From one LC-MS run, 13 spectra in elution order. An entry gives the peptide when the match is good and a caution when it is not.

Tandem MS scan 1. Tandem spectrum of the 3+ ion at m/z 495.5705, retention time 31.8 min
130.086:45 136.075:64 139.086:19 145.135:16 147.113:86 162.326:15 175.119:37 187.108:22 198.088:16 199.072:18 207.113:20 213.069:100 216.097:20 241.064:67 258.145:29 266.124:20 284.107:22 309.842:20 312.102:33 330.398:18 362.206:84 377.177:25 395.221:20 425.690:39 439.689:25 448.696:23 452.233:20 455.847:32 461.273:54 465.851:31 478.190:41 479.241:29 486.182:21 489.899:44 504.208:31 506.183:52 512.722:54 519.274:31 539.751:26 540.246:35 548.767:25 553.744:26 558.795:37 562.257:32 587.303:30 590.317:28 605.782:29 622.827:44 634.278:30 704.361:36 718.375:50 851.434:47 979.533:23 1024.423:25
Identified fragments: 147.113 y1 +K, 362.206 y3 +SQ, 461.273 y4 +V, 590.317 y5 +E, 704.361 y6 +N, 851.434 y7 +F, 979.533 y8 +K, 558.795 y9²⁺ +H, 587.303 y10²⁺ +G, 622.827 y11²⁺ +A, 241.064 b2 +C(pyrocam)P, 312.102 b3 +A, 506.183 b5 +GH, 634.278 b6 +K, 1024.423 b9 +FNE, 512.722 b9²⁺, 562.257 b10²⁺ +V, 130.086 y1-NH3, 258.145 y2-NH3, 439.689 b8-NH3²⁺, 504.208 b9-NH3²⁺, 553.744 b10-NH3²⁺, 213.069 a2, 284.107 a3, 478.190 a5, 489.899 p-NH3³⁺, 187.108 internal VS, 198.088 internal SQ-H2O, 216.097 internal SQ, 266.124 internal AGH
Assignment: C(pyrocam)PAGHKFNEVSQK
Chance of being right: 75%

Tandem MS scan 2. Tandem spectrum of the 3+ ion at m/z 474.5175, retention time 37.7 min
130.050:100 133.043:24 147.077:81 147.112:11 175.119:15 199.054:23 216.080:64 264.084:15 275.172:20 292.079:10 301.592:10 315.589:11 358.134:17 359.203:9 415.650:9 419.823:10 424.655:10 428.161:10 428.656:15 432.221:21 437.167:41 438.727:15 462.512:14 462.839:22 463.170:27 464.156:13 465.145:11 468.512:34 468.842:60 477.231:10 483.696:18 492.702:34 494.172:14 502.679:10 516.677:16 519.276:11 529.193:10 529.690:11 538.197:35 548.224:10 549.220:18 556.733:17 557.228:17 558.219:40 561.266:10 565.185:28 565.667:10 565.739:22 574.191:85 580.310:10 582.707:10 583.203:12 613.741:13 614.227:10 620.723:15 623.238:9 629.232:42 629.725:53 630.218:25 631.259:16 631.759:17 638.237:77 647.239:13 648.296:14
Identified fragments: no ion series assigned
Assignment: not identified

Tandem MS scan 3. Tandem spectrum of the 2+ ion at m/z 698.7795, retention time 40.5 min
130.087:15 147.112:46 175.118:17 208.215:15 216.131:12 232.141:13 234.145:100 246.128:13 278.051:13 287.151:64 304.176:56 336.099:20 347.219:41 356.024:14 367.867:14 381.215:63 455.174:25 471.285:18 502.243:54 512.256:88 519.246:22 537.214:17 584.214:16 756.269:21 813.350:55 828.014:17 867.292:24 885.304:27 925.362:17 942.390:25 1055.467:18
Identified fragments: 147.112 y1 +K, 234.145 y2 +S, 381.215 y3 +F, 512.256 y4 +M, 813.350 y7 +DGE, 942.390 y8 +E, 304.176 b2 +FR, 455.174 b3 +C(triox), 584.214 b4 +E, 756.269 b6 +DG, 885.304 b7 +E, 130.087 y1-NH3, 216.131 y2-H2O, 925.362 y8-NH3, 287.151 b2-NH3, 867.292 b7-H2O
Assignment: FRC(triox)EDGEMFSK
Chance of being right: 90%
PTMs: trioxidation on C3; Intensity explained: 68%; Protein's organism: Mus musculus; Order not shown by the fragments: F1-R2, D5-G6

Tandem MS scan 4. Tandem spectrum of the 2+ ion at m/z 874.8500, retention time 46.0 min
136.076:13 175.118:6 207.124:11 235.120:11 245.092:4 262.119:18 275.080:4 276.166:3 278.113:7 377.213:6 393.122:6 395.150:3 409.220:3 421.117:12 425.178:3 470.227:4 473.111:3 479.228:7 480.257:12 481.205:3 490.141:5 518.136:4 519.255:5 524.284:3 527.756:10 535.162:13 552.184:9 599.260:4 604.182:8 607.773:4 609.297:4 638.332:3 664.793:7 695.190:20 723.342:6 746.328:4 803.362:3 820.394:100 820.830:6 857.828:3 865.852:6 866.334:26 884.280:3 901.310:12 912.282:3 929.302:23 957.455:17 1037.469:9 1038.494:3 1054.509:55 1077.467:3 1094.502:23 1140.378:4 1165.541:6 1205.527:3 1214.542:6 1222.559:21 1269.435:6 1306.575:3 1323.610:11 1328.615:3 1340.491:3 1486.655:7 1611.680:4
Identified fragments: 175.118 y1 +R, 409.220 y3 +SF, 480.257 y4 +A, 609.297 y5 +E, 723.342 y6 +N, 820.394 y7 +P, 957.455 y8 +H, 479.228 y8²⁺, 1054.509 y9 +P, 527.756 y9²⁺, 1214.542 y10 +C(cam), 607.773 y10²⁺, 664.793 y11²⁺ +N, 746.328 y12²⁺ +Y, 421.117 b3 +C(cam)N(-nh3)Y, 535.162 b4 +N, 695.190 b5 +C(cam), 929.302 b7 +PH, 1269.435 b10 +PNE, 1340.491 b11 +A, 803.362 y7-NH3, 470.227 y8-H2O²⁺, 1037.469 y9-NH3, 599.260 y10-NH3²⁺, 518.136 b4-NH3, 912.282 b7-NH3, 393.122 a3, 901.310 a7, 865.852 p-H2O²⁺, 866.334 p-NH3²⁺, 207.124 internal PH-CO, 235.120 internal PH, 275.080 internal NC(cam), 278.113 internal YN, 395.150 internal C(cam)PH, 136.076 immonium Y
Assignment: C(cam)N(-nh3)YNC(cam)PHPNEASFR
Chance of being right: 70%

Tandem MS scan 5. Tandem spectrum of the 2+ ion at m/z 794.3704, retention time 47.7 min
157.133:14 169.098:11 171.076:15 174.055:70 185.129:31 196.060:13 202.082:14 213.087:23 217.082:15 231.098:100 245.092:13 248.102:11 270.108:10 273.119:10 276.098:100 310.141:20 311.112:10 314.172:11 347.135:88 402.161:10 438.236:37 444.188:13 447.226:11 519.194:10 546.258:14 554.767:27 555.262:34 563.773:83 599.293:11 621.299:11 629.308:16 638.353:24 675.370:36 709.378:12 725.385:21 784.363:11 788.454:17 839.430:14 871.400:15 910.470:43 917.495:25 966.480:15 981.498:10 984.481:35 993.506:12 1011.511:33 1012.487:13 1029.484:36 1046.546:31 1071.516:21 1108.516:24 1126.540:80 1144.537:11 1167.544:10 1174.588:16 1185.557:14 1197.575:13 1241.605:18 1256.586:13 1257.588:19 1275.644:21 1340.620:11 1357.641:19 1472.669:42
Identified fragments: 231.098 y2 +DP, 1144.537 y11, 1241.605 y12 +P, 621.299 y12²⁺, 276.098 b2 +GW(diox), 347.135 b3 +A, 444.188 b4 +P, 784.363 b7 +PDK, 871.400 b8 +S, 984.481 b9 +I, 1071.516 b10 +S, 1185.557 b11 +N, 1256.586 b12 +A, 1357.641 b13 +T, 1472.669 b14 +D, 213.087 y2-H2O, 1029.484 y10-H2O, 1126.540 y11-H2O, 563.773 y11-H2O²⁺, 966.480 b9-H2O, 1167.544 b11-H2O, 1340.620 b13-NH3, 248.102 a2, 169.098 internal AP, 202.082 internal SN, 217.082 internal TD, 273.119 internal SNA, 310.141 internal PPD, 402.161 internal NATD, 438.236 internal PPDK, 638.353 internal PPDKSI, 1257.588 b12 isotope
Assignment: GW(diox)APPDKSISNATDP
Chance of being right: 90%
PTMs: dioxidation on W2; Intensity explained: 59%; Protein's organism: Mus musculus; Order not shown by the fragments: G1-W2, P5-K7

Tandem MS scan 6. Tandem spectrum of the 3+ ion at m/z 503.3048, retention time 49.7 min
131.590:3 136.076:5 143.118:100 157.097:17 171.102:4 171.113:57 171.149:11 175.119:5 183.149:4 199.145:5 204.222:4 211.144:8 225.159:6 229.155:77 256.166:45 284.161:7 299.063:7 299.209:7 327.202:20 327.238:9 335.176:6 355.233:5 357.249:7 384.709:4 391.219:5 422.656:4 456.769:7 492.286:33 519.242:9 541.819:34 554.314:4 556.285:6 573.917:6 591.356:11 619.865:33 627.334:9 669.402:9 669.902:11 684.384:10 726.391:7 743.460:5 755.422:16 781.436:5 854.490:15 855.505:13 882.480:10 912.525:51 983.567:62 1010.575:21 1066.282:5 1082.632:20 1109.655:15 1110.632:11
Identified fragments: 229.155 y2 +PI, 357.249 y3 +K, 855.505 y8, 912.525 y9 +G, 456.769 y9²⁺, 983.567 y10 +A, 492.286 y10²⁺, 1082.632 y11 +V, 541.819 y11²⁺, 591.356 y12²⁺ +V, 619.865 y13²⁺ +G, 669.402 y14²⁺ +V, 171.113 b2 +AV, 327.202 b4 +VG, 211.144 y2-H2O, 143.118 a2, 299.209 a4, 157.097 internal VG, 171.149 internal VV-CO, 199.145 internal VV, 256.166 internal VVG, 355.233 internal VVGV, 669.902 y14²⁺ isotope
Assignment: AVVGVVAGGGRIDKPI
Chance of being right: 99%
PTMs: none; Intensity explained: 74%; Protein's organism: Mus musculus; Specificity: one end was not made by the enzyme; Order not shown by the fragments: A1-V2, G9-D13, P15-I16

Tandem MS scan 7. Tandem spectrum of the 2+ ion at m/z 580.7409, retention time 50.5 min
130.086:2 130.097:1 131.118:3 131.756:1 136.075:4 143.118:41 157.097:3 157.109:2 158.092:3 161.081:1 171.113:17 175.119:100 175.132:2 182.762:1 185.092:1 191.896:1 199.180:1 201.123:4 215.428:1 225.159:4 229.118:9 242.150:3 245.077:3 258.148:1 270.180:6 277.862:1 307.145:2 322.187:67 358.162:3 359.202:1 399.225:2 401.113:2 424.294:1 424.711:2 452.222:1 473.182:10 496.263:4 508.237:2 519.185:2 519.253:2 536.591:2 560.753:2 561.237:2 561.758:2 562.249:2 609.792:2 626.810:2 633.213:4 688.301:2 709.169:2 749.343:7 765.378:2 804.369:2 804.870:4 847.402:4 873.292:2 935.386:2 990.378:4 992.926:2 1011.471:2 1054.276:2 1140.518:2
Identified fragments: 175.119 y1 +R, 322.187 y2 +F, 473.182 y3 +C(triox), 633.213 y4 +C(cam), 171.113 b2 +GI, 270.180 b3 +V, 399.225 b4 +E, 688.301 b6 +EC(cam), 157.109 y1-H2O, 158.092 y1-NH3, 873.292 y6-H2O, 143.118 a2, 201.123 internal VE-CO, 229.118 internal VE, 358.162 internal VEE
Assignment: GIVEEC(cam)C(triox)FR
Chance of being right: 90%
PTMs: carbamidomethylation on C6 and trioxidation on C7; Intensity explained: 73%; Protein's organism: Mus musculus; Order not shown by the fragments: G1-I2

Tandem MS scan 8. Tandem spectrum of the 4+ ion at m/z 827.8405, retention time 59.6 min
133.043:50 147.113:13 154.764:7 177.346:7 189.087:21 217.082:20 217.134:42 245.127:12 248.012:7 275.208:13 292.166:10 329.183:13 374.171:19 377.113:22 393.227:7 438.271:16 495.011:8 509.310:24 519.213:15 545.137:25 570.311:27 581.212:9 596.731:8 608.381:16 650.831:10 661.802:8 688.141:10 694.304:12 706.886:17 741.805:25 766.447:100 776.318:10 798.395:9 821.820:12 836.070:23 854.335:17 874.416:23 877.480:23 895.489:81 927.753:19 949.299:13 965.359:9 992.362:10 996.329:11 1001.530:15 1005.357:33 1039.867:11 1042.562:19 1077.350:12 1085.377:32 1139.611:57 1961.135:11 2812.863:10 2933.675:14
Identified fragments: 147.113 y1 +K, 275.208 y2 +K, 438.271 y3 +Y, 509.310 y4 +A, 608.381 y5 +V, 766.447 y7 +GT, 895.489 y8 +E, 1042.562 y9 +F, 1139.611 y10 +P, 570.311 y10²⁺, 836.070 y22³⁺, 874.416 y23³⁺ +D, 927.753 y24³⁺ +C(cam), 217.082 b2 +SE, 377.113 b3 +C(cam), 688.141 b5 +C(triox)C(cam), 1005.357 b17²⁺, 1085.377 b18²⁺ +C(cam), 877.480 y8-H2O, 189.087 a2, 217.134 internal PF-CO, 245.127 internal PF, 292.166 internal YK, 329.183 internal GTVA, 374.171 internal PFE, 133.043 immonium C(cam)
Assignment: SEC(cam)C(triox)C(cam)DGGRGWGPHC(cam)EIC(cam)PFEGTVAYKK
Chance of being right: 85%
PTMs: carbamidomethylation on C3, trioxidation on C4, carbamidomethylation on C5, carbamidomethylation on C15 and carbamidomethylation on C18; Intensity explained: 69%; Protein's organism: Mus musculus; Order not shown by the fragments: S1-E2, G7-I17, G22-T23

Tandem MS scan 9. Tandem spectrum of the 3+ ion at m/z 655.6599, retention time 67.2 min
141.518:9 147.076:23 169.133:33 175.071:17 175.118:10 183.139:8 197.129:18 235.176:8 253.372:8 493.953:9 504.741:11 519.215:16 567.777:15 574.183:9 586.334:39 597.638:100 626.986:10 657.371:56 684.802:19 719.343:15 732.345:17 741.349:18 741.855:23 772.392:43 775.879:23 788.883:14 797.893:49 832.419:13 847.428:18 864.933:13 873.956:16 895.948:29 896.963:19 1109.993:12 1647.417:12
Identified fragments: 175.118 y1 +R, 586.334 y5, 657.371 y6 +A, 772.392 y7 +D, 684.802 y13²⁺, 741.349 y14²⁺ +I, 797.893 y15²⁺ +I, 847.428 y16²⁺ +V, 895.948 y17²⁺ +P, 597.638 y17³⁺, 175.071 b2 +SS, 732.345 y14-H2O²⁺, 788.883 y15-H2O²⁺, 147.076 a2, 169.133 internal PV-CO, 197.129 internal PV, 741.855 y14²⁺ isotope
Assignment: SSPVIIDASTAIDAPSNLR and a calcium ion in place of two protons (+37.947 Da), position not fixed by the fragments
Chance of being right: 90%
Protein's organism: Mus musculus

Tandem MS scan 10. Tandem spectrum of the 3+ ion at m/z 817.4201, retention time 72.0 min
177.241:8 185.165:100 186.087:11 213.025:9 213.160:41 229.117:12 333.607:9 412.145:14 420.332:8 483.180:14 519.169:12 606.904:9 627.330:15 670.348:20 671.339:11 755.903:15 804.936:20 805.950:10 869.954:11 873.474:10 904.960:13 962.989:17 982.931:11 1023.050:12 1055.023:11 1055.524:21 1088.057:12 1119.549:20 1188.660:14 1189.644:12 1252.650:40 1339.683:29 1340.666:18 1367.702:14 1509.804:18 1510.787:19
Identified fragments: 1252.650 y9, 1339.683 y10 +S, 670.348 y10²⁺, 1509.804 y12 +GL, 804.936 y13²⁺ +V, 904.960 y15²⁺ +AE, 1055.023 y18²⁺ +GQD, 1119.549 y19²⁺ +E, 213.160 b2 +IV, 1188.660 y9-CH4SO, 185.165 a2, 186.087 internal GQ, 229.117 internal VE, 1055.524 y18²⁺ isotope
Assignment: IVEGQDAEVGLSPW(diox)QVM(ox)LFRK
Chance of being right: 30%

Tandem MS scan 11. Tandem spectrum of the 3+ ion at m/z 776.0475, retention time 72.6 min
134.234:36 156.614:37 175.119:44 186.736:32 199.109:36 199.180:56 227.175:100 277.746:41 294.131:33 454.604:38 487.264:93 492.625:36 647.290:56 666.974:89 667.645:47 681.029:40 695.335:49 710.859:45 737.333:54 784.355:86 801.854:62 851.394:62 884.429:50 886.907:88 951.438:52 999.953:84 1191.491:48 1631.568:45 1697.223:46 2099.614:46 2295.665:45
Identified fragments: 175.119 y1 +R, 487.264 y4 +PSQ, 647.290 y5 +C(cam), 784.355 y6 +H, 737.333 y12²⁺, 801.854 y13²⁺ +E, 851.394 y14²⁺ +V, 886.907 y15²⁺ +A, 951.438 y16²⁺ +E, 999.953 y17²⁺ +P, 666.974 y17³⁺, 227.175 b2 +LL, 199.180 a2, 199.109 internal TP
Assignment: LLTPEAVEGW(diox)SDLVHC(cam)PSQR
Chance of being right: 80%

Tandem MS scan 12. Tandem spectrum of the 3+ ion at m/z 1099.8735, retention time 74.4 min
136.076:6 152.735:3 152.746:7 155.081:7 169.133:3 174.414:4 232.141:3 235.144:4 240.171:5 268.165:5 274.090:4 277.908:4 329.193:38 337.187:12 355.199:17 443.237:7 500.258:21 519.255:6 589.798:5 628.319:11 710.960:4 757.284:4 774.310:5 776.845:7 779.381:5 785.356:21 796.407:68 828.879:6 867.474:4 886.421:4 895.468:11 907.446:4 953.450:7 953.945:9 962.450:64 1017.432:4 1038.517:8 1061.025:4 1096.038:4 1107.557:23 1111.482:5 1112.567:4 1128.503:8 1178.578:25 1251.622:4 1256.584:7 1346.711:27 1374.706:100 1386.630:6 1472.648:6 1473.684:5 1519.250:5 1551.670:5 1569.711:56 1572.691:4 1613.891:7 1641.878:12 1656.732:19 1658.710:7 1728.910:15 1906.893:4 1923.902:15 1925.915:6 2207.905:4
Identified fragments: 232.141 y2 +GR, 329.193 y3 +P, 443.237 y4 +N, 500.258 y5 +G, 628.319 y6 +Q, 796.407 y8 +PA, 1038.517 y10 +NQ, 1256.584 y11 +W(diox), 1472.648 y13 +SE, 1569.711 y14 +P, 785.356 y14²⁺, 1656.732 y15 +S, 828.879 y15²⁺, 1923.902 y18 +PGL, 962.450 y18²⁺, 1096.038 y21²⁺ +APV, 895.468 b7, 1107.557 b9 +PD, 1178.578 b10 +A, 589.798 b10²⁺, 1374.706 b12 +PV, 1641.878 b15 +PGL, 1728.910 b16 +S, 1251.622 b22²⁺, 779.381 y8-NH3, 907.446 y9-NH3, 1551.670 y14-H2O, 776.845 y14-NH3²⁺, 1906.893 y18-NH3, 953.450 y18-H2O²⁺, 953.945 y18-NH3²⁺, 235.144 a2, 867.474 a7, 1346.711 a12, 155.081 internal PG, 268.165 internal APV, 355.199 internal PGLS, 774.310 internal PSEW(diox)NQ, 136.076 immonium Y
Assignment: VYSLFREPDAPVPGLSPSEW(diox)NQPAQGNPGR
Chance of being right: 90%
PTMs: dioxidation on W20; Intensity explained: 84%; Protein's organism: Mus musculus; Order not shown by the fragments: V1-E7, P8-D9, P11-V12, P13-L15, S18-E19, N21-Q22, P23-A24, G29-R30

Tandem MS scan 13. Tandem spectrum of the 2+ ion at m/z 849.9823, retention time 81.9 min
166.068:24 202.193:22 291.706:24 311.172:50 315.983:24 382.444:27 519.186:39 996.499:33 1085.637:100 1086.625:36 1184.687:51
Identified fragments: 1085.637 y8, 1184.687 y9 +V
Assignment: EQLAAVRLYVELHR picked at isotope +2
Chance of being right: 25%

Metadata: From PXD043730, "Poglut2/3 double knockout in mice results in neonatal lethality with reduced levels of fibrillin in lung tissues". The sample was taken from Mus musculus. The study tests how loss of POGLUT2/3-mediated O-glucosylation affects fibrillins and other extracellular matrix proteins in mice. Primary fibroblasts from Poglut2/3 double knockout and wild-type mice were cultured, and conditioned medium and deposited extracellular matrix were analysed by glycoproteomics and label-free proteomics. The proteins underwent trypsin digestion. Mass spectrometer: Q Exactive. Fragmentation method: HCD.